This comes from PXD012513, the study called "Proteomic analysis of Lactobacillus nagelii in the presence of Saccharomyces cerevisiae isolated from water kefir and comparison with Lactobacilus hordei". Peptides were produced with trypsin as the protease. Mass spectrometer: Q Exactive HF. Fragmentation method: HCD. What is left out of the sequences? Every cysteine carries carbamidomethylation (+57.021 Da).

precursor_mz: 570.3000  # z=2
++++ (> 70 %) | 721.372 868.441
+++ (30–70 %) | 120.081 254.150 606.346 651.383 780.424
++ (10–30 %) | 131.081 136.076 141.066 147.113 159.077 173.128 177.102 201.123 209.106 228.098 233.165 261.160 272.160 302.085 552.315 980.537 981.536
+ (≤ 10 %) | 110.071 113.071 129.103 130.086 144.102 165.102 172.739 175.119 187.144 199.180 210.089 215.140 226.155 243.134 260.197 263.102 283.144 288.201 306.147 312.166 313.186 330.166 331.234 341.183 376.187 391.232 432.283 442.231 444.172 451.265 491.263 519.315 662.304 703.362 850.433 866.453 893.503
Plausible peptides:
  GTLFDSSTALK - 99%
PTMs: none; Molecular formula: C50H82N12O18; Precursor error: -1.4 ppm; Explained intensity: 64%; Cleavages seen: 9 of 10; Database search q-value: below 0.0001; Precursor neutral mass: 1138.585 Da; Residues the ladder does not order: G1-T2
Interpreted peaks:
120.081 immonium F
129.103 y1-H2O
130.086 y1-NH3
131.081 a2
141.066 b2-H2O
147.113 y1
159.077 b2
187.144 internal TL-CO
215.140 internal TL
233.165 internal LF-CO
254.150 b3-H2O
260.197 y2
261.160 internal LF
263.102 internal FD
272.160 b3
331.234 y3
376.187 internal LFD
432.283 y4
491.263 y9^2
519.315 y5
606.346 y6
703.362 y7-H2O
721.372 y7
850.433 y8-H2O
868.441 y8
981.536 y9